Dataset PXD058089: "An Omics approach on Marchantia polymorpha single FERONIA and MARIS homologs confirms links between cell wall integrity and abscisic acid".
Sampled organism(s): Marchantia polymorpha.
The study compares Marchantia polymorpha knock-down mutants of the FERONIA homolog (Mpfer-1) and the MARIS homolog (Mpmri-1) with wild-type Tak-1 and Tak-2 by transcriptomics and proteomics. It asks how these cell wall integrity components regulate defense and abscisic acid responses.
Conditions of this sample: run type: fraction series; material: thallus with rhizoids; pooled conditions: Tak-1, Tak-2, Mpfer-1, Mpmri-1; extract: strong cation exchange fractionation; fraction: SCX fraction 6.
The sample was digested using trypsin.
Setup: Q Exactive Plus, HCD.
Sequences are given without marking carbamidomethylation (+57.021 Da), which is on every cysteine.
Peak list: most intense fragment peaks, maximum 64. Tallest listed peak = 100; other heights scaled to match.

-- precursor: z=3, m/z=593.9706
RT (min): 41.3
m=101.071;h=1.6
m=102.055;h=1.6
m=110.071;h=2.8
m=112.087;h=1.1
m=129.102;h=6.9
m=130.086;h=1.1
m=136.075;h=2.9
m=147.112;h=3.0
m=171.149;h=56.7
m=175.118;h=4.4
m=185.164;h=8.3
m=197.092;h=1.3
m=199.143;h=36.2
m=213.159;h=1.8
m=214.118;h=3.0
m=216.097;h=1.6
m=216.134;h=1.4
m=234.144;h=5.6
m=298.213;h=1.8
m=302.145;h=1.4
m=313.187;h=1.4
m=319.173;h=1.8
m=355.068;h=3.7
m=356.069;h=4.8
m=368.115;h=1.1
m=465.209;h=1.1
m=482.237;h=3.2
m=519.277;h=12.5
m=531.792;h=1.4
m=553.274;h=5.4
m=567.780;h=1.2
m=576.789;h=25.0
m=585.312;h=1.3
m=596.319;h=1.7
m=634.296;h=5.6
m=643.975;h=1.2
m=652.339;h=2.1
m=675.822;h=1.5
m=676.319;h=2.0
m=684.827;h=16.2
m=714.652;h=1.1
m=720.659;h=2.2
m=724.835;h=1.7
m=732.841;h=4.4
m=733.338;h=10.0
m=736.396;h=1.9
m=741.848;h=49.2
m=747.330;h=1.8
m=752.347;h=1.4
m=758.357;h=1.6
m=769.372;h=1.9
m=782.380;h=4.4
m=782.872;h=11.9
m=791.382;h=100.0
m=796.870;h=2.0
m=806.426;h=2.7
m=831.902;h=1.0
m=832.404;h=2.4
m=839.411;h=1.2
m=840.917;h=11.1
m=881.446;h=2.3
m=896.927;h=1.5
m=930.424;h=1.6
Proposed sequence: VVVNTDDRTQVAYGSR
Certainty: 99%
Runners-up: none close
Mods: none; Precursor error: -0.6 ppm; Matched intensity: 83%; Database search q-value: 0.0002; Protein's organism: Marchantia polymorpha; Precursor neutral mass: 1778.890 Da; Order not shown by the fragments: T5-D6, T9-Q10, G14-S15
Fragment ions: Imm-Q = 101.071 | Imm-R-NH3 = 112.087 | Imm-Y = 136.075 | a2 = 171.149 | y1 = 175.118 | b2 = 199.143 | int VN = 214.118 | int NT = 216.097 | b3 = 298.213 | y3-NH3 = 302.145 | int VVN = 313.187 | y3 = 319.173 | y4-NH3 = 465.209 | y4 = 482.237 | y9++ = 519.277 | y5 = 553.274 | y10-H2O++ = 567.780 | y10++ = 576.789 | y6 = 652.339 | y12-H2O++ = 675.822 | y12-NH3++ = 676.319 | y12++ = 684.827 | y13-H2O++ = 732.841 | y13-NH3++ = 733.338 | y13++ = 741.848 | y14-H2O++ = 782.380 | y14-NH3++ = 782.872 | y14++ = 791.382 | y15-NH3++ = 832.404 | y15++ = 840.917 | y8 = 881.446